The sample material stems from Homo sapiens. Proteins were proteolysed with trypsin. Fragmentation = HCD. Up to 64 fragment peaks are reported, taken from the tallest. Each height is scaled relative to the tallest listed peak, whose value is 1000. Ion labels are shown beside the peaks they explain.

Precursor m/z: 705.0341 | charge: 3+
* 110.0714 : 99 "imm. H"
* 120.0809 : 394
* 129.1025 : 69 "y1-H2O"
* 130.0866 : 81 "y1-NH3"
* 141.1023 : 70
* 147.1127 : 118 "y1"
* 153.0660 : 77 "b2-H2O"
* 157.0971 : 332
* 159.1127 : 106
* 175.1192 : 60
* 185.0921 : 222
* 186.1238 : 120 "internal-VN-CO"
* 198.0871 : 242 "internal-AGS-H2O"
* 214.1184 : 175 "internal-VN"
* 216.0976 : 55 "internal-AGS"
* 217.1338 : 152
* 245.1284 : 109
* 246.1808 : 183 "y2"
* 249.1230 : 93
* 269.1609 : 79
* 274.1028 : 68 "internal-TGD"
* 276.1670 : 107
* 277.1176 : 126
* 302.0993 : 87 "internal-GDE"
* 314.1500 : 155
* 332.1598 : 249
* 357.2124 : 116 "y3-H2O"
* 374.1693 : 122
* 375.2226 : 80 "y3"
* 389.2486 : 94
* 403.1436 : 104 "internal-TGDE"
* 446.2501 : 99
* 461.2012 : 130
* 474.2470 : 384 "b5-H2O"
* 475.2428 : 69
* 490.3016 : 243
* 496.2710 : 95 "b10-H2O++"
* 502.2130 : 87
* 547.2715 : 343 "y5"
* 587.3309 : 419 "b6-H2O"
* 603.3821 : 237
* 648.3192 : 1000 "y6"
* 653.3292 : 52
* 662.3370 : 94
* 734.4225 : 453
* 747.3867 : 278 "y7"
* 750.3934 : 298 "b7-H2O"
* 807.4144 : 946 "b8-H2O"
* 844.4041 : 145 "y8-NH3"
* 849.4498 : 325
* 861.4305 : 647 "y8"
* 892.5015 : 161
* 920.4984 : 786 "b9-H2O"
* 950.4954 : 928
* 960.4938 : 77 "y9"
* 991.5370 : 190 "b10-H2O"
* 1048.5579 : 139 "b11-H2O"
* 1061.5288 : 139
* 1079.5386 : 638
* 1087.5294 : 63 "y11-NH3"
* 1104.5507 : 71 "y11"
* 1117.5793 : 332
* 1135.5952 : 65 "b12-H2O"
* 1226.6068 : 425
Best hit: [Acetyl]-AGLAHLYGIAGSVNVTGDEVK
Confidence in the match: 0.90
Other contenders: n/a
Elemental formula: C93H149N25O31
Precursor mass error: -2.2 ppm
Protein's organism: Homo sapiens
Measured neutral mass: 2112.080 Da
Residues whose order the peaks leave open: A1-A10, G11-S12, G17-D18